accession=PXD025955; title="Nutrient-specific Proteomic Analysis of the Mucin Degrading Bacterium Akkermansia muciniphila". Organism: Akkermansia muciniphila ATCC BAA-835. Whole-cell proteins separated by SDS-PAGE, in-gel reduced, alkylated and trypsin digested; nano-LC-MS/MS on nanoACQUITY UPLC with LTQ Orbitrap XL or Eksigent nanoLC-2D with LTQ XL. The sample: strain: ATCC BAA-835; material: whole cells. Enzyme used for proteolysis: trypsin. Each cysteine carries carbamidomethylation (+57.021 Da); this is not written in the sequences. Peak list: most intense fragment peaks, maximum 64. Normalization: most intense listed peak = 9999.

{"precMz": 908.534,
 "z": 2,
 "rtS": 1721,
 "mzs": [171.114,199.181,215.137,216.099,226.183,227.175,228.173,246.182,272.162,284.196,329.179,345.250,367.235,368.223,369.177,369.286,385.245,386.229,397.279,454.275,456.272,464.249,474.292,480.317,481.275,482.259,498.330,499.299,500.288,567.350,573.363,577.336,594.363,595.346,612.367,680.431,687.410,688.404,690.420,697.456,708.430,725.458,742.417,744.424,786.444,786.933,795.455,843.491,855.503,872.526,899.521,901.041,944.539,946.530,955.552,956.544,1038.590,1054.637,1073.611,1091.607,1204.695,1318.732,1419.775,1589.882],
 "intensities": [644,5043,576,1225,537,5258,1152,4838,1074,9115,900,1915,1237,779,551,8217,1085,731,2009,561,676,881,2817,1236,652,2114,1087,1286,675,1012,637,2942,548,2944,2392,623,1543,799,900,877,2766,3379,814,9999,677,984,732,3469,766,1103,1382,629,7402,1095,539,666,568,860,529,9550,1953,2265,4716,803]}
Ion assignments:
| m/z | ion |
|---|---|
| 171.114 | internal LG |
| 199.181 | a2 |
| 215.137 | internal IT |
| 216.099 | internal TN |
| 227.175 | b2 |
| 246.182 | y2 |
| 272.162 | internal GIT |
| 284.196 | b3 |
| 329.179 | internal ITN |
| 345.250 | y3 |
| 369.286 | a4 |
| 385.245 | internal LGIT |
| 397.279 | b4 |
| 474.292 | y4 |
| 480.317 | b5-H2O |
| 498.330 | b5 |
| 573.363 | y5 |
| 594.363 | b6-H2O |
| 595.346 | b6-NH3 |
| 612.367 | b6 |
| 687.410 | y6 |
| 697.456 | a7 |
| 708.430 | b7-NH3 |
| 725.458 | b7 |
| 744.424 | y7 |
| 786.444 | y15-H2O++ |
| 786.933 | y15-NH3++ |
| 795.455 | y15++ |
| 843.491 | y8 |
| 855.503 | b8-NH3 |
| 872.526 | b8 |
| 899.521 | precursor-H2O++ |
| 944.539 | y9 |
| 955.552 | b9-H2O |
| 956.544 | b9-NH3 |
| 1054.637 | b10-H2O |
| 1073.611 | y10-H2O |
| 1091.607 | y10 |
| 1204.695 | y11 |
| 1318.732 | y12 |
| 1419.775 | y13 |
| 1589.882 | y15 |
Interpretation: LLGITNLFTVGNVEVVK (0.99)
Calculated mass: 1815.0506 Da | Stretches of unproven order: V16-K17